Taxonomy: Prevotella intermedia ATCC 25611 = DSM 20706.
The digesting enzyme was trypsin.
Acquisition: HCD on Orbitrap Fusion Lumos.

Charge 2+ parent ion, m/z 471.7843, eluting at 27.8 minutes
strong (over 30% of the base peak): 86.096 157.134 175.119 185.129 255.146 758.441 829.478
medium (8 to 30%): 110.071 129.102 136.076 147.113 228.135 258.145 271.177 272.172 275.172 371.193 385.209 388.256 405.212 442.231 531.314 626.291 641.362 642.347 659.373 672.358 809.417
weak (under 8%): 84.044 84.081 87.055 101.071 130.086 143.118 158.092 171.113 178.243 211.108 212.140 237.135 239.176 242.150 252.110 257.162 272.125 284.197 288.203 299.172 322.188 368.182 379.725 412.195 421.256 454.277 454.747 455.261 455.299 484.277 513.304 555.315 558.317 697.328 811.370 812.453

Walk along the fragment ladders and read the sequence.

The precursor, m/z 471.7843 with charge state 2+, has neutral mass 941.554 Da.

y series, C-terminal residue first, counted from water plus a proton (19.018):
y1 147.113: +128.095 = K
y2 275.172: +128.059 = Q
y3 388.256: +113.084 = L/I
y4 531.314: +143.058 = E(+14.02)
y5 659.373: +128.059 = Q
y6 758.441: +99.068 = V
y7 829.478: +71.037 = A
Last y ion to MH+: 113.08 = L/I

The b-ion series, read from the N-terminus, with a start of 1.007 (one proton):
b2 185.129: +184.122 = maybe A + L/I; order not shown
b3 284.197: +99.068 = V
b5 555.315: +271.118 = maybe D + R; order not shown
(MH+ - H2O) less the final b ion: 369.24 = a gap, left open

So the match is IAVQE[Methyl]LQK, and its mass works out to 941.555 Da. The ladders do not distinguish L from I.

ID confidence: 90%
Fragment assignments: 86.096 -> imm(L/I); 185.129 -> b2; 157.134 -> a2; 758.441 -> y6; 829.478 -> y7; 659.373 -> y5; 531.314 -> y4; 642.347 -> y5-17; 371.193 -> internal VQE[Methyl]; 388.256 -> y3; 275.172 -> y2; 147.113 -> y1; 228.135 -> internal VQ; 129.102 -> y1-18; 258.145 -> y2-17; 442.231 -> internal AVQE[Methyl]; 641.362 -> y5-18; 385.209 -> internal QE[Methyl]L; 130.086 -> y1-17; 101.071 -> imm(Q); 299.172 -> internal AVQ; 257.162 -> y2-18; 555.315 -> b5; 143.118 -> internal AV-28; 272.125 -> internal QE[Methyl]; 84.081 -> imm(K-17); 242.150 -> internal LQ; 484.277 -> internal VQE[Methyl]L; 513.304 -> y4-18; 84.044 -> imm(Q-17); 812.453 -> y7-17; 171.113 -> internal AV; 379.725 -> y6^2; 284.197 -> b3